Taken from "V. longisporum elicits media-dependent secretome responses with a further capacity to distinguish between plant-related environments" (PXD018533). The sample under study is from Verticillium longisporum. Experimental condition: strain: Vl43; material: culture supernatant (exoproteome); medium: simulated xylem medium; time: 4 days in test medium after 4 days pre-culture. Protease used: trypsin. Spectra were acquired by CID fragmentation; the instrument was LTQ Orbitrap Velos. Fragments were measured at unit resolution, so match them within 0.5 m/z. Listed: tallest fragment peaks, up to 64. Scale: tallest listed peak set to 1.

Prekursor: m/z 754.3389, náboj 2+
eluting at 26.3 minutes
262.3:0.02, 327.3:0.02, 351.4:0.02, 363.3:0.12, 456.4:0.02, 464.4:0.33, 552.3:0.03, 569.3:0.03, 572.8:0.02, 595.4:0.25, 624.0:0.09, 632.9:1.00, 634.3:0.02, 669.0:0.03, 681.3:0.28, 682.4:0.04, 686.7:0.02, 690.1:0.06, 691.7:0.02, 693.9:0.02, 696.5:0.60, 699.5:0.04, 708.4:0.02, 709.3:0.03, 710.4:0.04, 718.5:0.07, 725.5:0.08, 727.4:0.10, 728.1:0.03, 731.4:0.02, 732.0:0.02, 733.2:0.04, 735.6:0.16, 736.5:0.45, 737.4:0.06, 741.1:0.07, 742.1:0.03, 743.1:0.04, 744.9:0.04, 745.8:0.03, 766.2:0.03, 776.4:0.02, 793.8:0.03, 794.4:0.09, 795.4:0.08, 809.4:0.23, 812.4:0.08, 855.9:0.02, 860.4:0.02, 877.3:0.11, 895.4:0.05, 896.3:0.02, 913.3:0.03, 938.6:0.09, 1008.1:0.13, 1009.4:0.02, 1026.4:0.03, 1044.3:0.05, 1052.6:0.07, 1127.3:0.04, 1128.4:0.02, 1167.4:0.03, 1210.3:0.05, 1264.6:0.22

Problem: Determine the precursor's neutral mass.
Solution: The m/z less the proton mass (1.00728), all multiplied by 2, is 1506.663 Da.

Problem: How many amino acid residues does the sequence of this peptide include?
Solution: Length: 13 residues.

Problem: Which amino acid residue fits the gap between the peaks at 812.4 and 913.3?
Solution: A difference of 100.9 is observed; it matches threonine (T), residue mass 101.0.

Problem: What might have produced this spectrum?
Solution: ENPDNEITMTTSR
Reliability: 99%
Competing matches: -

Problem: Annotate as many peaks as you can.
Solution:
262.3,y2
363.3,y3
456.4,b4
464.4,y4
552.3,b5-H2O
595.4,y5
624.0,y11-H2O^2+
632.9,y11^2+
681.3,b6-H2O
690.1,y12^2+
696.5,y6
794.4,b7-H2O
809.4,y7
812.4,b7
913.3,b8
938.6,y8
1026.4,b9-H2O
1052.6,y9
1264.6,y11